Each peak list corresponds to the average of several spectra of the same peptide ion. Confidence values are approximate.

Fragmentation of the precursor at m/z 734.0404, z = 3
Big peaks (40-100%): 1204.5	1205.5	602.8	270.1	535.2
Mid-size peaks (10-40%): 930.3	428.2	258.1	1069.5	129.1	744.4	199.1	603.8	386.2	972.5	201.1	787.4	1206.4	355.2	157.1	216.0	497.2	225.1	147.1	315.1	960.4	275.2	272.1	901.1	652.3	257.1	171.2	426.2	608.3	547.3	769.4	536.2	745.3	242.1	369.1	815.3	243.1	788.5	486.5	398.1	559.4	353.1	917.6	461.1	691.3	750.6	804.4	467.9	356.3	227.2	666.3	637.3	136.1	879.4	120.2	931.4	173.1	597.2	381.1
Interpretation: VGLIQN[Deamidated]SIAVPTTC[Carbamidomethyl]HFADQK (strong, 90%); alternatively VGLIQ[Deamidated]NSIAVPTTC[Carbamidomethyl]HFADQK (very weak, 10%)
Calculated mass: 2199.0994 Da | Share of listed intensity explained: 41% | Residues the ladder does not order: V1-G2, I4-S7, I8-A9, T12-H15, A17-D18
What each peak is (first sequence): 120.2 F immonium | 129.1 a_2 or y_1-H2O | 147.1 y_1 | 157.1 b_2 | 242.1 a_3 | 257.1 y_2-H2O | 258.1 y_2-NH3 | 270.1 b_3 | 275.2 y_2 | 461.1 y_4 | 547.3 b_11++ | 602.8 y_10++ | 608.3 y_5 | 652.3 y_11++ | 744.4 y_13++ | 879.4 b_9-H2O | 1204.5 y_10 | 1205.5 y_10 13C

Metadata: This one is from Zea mays. Spectra were acquired by HCD fragmentation. Expect fragment mass errors of up to 0.5 m/z.